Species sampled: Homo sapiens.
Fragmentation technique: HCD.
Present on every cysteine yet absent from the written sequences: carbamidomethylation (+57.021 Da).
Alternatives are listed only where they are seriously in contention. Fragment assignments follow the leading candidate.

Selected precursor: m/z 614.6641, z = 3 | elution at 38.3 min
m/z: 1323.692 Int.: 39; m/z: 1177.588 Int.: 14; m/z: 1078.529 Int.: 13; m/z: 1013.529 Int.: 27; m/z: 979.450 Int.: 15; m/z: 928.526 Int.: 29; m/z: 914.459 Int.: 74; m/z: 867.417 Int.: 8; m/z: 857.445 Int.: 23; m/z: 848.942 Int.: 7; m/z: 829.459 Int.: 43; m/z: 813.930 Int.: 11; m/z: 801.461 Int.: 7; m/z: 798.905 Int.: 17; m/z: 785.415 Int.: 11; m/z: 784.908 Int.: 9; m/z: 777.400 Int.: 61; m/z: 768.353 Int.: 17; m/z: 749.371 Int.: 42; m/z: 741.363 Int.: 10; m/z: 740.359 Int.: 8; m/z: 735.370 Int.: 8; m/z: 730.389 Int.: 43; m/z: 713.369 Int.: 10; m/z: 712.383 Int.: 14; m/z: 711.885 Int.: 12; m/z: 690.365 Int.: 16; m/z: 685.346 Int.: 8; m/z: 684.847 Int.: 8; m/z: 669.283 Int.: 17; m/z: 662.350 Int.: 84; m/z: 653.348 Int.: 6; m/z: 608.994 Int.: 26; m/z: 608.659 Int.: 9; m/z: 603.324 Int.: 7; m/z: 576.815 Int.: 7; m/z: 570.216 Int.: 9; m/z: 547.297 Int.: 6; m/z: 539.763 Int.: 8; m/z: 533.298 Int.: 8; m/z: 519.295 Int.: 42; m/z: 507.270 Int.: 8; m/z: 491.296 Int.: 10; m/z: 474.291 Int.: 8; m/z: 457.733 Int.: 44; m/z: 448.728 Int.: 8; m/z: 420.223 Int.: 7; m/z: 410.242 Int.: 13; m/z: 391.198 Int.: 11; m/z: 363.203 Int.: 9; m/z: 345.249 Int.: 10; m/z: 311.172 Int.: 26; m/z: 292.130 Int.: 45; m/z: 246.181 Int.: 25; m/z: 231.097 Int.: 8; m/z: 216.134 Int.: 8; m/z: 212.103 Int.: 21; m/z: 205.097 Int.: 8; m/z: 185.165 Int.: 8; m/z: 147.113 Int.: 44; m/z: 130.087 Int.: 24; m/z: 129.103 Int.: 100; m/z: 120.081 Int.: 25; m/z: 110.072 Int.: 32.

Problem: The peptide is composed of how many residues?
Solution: 17 amino acid residues.

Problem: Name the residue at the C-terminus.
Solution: K (lysine).

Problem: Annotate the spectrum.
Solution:
  147.113 y1
  246.181 y2
  345.249 y3
  474.291 y4
  690.365 y6
  777.400 y7
  914.459 y8
  457.733 y8++
  1013.529 y9
  507.270 y9++
  1323.692 y12
  662.350 y12++
  711.885 y13++
  785.415 y14++
  813.930 y15++
  857.445 y16++
  216.134 b2
  420.223 b4
  519.295 b5
  730.389 b7
  829.459 b8
  928.526 b9
  533.298 b10++
  576.815 b11++
  684.847 b13++
  749.371 b14++
  798.905 b15++
  129.103 y1-H2O
  130.087 y1-NH3
  448.728 y8-H2O++
  653.348 y12-H2O++
  712.383 b7-H2O
  713.369 b7-NH3
  740.359 b14-H2O++
  491.296 a5
  801.461 a8
  608.659 precursor-H2O+++
  608.994 precursor-NH3+++
  205.097 int. GF
  212.103 int. PN
  292.130 int. SGF
  311.172 int. VPN
  391.198 int. SGFV
  410.242 int. VPNV
  547.297 int. PNVVH
  110.072 immonium H
  120.081 immonium F
  685.346 b13++ 13C

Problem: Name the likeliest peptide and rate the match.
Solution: KSGFVPNVVHSSEEVVK (confidence 99%)

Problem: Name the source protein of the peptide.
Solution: Ras-related protein Rab-39B (RAB39B, Q96DA2), residues 190 to 206.

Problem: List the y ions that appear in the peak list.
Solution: y1, y2, y3, y4, y6, y7, y8, y9, y12, y13, y14, y15 and y16.

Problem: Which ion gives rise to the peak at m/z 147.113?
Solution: The ion observed at m/z 147.113 is y1. It represents the last residue (K), charge 1+.

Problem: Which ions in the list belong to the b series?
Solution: b2, b4, b5, b7, b8, b9, b10, b11, b13, b14 and b15.